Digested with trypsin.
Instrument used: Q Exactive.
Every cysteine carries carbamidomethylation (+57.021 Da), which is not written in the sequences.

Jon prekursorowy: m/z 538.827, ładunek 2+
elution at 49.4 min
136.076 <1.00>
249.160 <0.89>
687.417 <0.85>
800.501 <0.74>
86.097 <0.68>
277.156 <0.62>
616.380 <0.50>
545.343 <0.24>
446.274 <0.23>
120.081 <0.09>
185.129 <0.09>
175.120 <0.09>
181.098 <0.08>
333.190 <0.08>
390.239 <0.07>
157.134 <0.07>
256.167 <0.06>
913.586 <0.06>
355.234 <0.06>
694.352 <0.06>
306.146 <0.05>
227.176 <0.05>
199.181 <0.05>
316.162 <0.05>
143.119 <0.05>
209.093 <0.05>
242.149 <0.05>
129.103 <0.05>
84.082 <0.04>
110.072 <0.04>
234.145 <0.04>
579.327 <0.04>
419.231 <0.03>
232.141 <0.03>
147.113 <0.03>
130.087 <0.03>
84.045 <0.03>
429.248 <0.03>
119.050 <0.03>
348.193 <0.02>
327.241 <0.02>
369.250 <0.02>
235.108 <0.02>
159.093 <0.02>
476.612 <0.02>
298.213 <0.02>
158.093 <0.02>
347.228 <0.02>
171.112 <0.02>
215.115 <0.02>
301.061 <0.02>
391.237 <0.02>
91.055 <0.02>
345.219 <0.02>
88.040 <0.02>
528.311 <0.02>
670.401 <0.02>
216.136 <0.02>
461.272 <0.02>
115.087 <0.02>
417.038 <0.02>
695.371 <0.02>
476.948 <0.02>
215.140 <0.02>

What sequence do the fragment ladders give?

The precursor ion at m/z 538.827 carries charge 2+, so its neutral mass is 1075.639 Da.

y ladder (C-terminus first), start = water + proton (19.018):
y1 175.120: +156.102 = R
y2 232.141: +57.021 = G
y3 333.190: +101.049 = T
y4 446.274: +113.084 = L/I
y5 545.343: +99.069 = V
y6 616.380: +71.037 = A
y7 687.417: +71.037 = A
y8 800.501: +113.084 = L/I
y9 913.586: +113.085 = L/I
End of the y ladder to MH+: 163.06 = Y

b series (read from the N-terminus; start 1.007, a proton):
b2 277.156: +276.149 = a gap that could be L/I + Y
b3 390.239: +113.083 = L/I

The spectrum is assigned to YLIAAVITGR, calculated mass 1075.639 Da. The steps do not tell L from I, so the letters chosen there are not shown by the ladders.

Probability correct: 0.99
What each peak is:
136.08  Y immonium
249.16  a2
687.42  y7
800.50  y8
86.10  L/I immonium
277.16  b2
616.38  y6
545.34  y5
446.27  y4
185.13  IA internal
175.12  y1
333.19  y3
390.24  b3
157.13  IA-CO internal
256.17  IAA internal
913.59  y9
355.23  IAAV internal
227.18  LI internal
199.18  LI-CO internal
316.16  y3-NH3
143.12  AV-CO internal
242.15  AAV internal
232.14  y2
429.25  y4-NH3
369.25  LIAA internal
298.21  LIA internal
158.09  y1-NH3
171.11  AV internal
215.12  y2-NH3
528.31  y5-NH3
215.14  IT internal